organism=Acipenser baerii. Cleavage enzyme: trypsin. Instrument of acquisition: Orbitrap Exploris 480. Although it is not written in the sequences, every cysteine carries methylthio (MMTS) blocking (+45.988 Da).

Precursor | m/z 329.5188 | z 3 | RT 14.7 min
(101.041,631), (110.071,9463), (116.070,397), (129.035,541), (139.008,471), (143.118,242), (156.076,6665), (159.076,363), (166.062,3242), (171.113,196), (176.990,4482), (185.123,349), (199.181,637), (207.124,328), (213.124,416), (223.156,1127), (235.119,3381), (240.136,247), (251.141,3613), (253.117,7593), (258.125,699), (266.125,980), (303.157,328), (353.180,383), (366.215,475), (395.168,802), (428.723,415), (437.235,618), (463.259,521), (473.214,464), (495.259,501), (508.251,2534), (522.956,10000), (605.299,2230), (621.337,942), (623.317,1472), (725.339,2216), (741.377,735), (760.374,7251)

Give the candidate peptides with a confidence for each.
LIHQELPH - secure, 99%

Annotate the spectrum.
156.08,y1+
366.22,y3+
495.26,y4+
623.32,y5+
760.37,y6+
437.24,y7++
621.34,b5+
235.12,y2-H2O+
605.30,y5-H2O+
303.16,y5-H2O++
428.72,y7-NH3++
199.18,a2+
395.17,internal HQE
508.25,internal IHQE
110.07,imm(H)

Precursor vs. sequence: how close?
The calculated m/z is 329.5188, so the error is +0.1 ppm.

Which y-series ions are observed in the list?
y1, y3, y4, y5, y6 and y7.

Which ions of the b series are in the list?
b5.